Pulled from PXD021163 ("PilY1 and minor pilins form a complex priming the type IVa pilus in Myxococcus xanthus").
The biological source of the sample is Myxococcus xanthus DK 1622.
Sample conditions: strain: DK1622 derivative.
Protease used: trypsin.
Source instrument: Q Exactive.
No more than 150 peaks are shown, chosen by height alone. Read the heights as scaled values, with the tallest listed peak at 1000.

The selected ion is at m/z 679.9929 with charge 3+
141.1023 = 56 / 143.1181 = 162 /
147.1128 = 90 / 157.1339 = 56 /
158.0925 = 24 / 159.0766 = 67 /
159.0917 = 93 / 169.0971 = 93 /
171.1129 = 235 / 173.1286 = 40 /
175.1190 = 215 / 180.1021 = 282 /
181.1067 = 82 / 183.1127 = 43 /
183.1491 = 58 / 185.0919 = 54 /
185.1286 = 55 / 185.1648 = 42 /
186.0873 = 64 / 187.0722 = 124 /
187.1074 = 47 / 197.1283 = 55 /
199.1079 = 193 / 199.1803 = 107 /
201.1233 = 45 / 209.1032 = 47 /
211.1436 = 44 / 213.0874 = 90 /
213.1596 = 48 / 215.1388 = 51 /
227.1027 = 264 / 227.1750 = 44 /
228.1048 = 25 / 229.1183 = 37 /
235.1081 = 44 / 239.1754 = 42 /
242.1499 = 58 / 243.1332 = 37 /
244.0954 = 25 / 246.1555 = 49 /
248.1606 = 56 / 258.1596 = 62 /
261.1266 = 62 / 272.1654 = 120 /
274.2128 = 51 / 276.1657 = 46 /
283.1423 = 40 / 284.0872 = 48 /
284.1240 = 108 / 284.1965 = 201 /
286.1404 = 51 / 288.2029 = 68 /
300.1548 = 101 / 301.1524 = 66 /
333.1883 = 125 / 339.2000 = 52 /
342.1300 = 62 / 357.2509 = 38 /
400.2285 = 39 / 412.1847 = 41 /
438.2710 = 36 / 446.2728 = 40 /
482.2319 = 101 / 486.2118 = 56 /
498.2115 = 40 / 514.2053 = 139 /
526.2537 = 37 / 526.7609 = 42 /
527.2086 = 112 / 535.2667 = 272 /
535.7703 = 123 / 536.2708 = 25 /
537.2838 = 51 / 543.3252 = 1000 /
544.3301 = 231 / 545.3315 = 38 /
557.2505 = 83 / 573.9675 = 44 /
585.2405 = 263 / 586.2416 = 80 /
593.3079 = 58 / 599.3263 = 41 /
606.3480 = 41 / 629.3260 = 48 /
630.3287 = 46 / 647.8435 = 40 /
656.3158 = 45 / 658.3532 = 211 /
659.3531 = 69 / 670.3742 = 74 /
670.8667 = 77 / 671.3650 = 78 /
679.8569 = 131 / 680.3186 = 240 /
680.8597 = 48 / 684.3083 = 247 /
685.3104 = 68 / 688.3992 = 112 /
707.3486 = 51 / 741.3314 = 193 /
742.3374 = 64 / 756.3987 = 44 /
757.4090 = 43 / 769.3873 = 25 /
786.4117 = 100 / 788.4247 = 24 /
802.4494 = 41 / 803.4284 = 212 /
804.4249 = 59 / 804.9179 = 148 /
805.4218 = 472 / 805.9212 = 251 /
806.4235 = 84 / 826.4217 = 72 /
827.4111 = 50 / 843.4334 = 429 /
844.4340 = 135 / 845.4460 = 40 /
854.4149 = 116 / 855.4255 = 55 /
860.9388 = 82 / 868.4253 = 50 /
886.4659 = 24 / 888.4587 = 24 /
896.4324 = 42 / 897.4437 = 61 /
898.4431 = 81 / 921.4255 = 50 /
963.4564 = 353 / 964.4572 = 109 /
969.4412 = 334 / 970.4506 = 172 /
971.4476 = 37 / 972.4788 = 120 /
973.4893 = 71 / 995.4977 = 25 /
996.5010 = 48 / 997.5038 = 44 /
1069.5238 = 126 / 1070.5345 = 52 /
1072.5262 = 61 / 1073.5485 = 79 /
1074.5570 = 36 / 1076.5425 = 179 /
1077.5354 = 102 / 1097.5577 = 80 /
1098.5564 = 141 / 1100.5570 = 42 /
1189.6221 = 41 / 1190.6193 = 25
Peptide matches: {"DFNHAVGLDPEGQDPLSAR": 0.99}
Calculated monoisotopic mass: 2036.9552 Da; Share of listed intensity explained: 42%; Cleavages seen: 15 of 18; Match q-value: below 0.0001; Protein match: Tetratricopeptide repeat protein (MXAN_2461, Q1D9J2); Protein positions: 188-206; Observed mass: 2036.957 Da; Order taken from the database: D1-H4
Interpreted peaks: 158.0925: y1-NH3; 175.1190: y1; 235.1081: a2; 246.1555: y2; 272.1654: y5++; 284.1240: internal PEG; 286.1404: internal GLD; 333.1883: y3; 342.1300: internal DPE; 412.1847: internal PEGQ; 446.2728: y4; 486.2118: a4; 514.2053: b4; 526.7609: y10-NH3++; 527.2086: internal PEGQD; 535.2667: y10++; 535.7703: y10++ M+1; 536.2708: y10++ M+2; 543.3252: y5; 544.3301: y5 M+1; 545.3315: y5 M+2; 557.2505: a5; 585.2405: b5; 586.2416: b5 M+1; 656.3158: a6; 658.3532: y6; 659.3531: y6 M+1; 684.3083: b6; 685.3104: b6 M+1; 741.3314: b7; 742.3374: b7 M+1; 769.3873: y7-NH3; 786.4117: y7; 826.4217: a8; 843.4334: y8; 844.4340: y8 M+1; 854.4149: b8; 855.4255: b8 M+1; 969.4412: b9; 970.4506: b9 M+1; 971.4476: b9 M+2; 972.4788: y9; 973.4893: y9 M+1; 1069.5238: y10; 1070.5345: y10 M+1